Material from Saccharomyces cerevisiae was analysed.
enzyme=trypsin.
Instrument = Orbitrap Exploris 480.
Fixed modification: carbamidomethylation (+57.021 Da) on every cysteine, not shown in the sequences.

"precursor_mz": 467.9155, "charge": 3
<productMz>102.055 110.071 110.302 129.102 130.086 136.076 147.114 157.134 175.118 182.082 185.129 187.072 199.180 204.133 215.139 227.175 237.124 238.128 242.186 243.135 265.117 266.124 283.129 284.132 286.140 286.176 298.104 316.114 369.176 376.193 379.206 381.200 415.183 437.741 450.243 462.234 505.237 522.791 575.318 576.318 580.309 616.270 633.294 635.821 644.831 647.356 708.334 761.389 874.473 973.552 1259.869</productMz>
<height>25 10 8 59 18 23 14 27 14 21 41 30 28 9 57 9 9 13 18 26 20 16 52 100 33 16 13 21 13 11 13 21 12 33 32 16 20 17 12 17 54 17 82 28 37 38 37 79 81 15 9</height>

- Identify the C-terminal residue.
  The residue is arginine (R).

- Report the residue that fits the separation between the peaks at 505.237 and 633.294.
  gap=128.057; residue=glutamine (Q); residue mass=128.059

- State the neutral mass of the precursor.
  1400.725 Da, calculated as (m/z − 1.00728) × 3.

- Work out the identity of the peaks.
  * 633.294 = y5
* 874.473 = y7
* 761.389 = y6
* 215.139 = a2
* 580.309 = y10^2+
* 644.831 = y11^2+
* 286.140 = internal-DAV
* 437.741 = y7^2+
* 187.072 = internal-DA
* 635.821 = y11-18^2+
* 243.135 = b2
* 102.055 = imm(E)
* 316.114 = internal-EDA
* 381.200 = y6^2+
* 505.237 = y4
* 242.186 = internal-LK
* 616.270 = y5-17
* 522.791 = y9^2+
* 462.234 = parent-17^3+
* 973.552 = y8
* 175.118 = y1
* 298.104 = internal-EDA-18
* 415.183 = internal-EDAV
* 376.193 = y3

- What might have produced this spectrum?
  LEDAVLKQESNR 0.99

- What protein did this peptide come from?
  Mitochondrial inner membrane m-AAA protease component YTA12 (YTA12, P40341), residues 107 to 118.

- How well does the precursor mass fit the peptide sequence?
  The calculated m/z equals 467.9159; accordingly, the error equals -0.9 ppm.

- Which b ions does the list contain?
  b2.

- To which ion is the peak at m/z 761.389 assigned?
  What appears at m/z 761.389 is y6, namely the last 6 residues (KQESNR), charge 1+.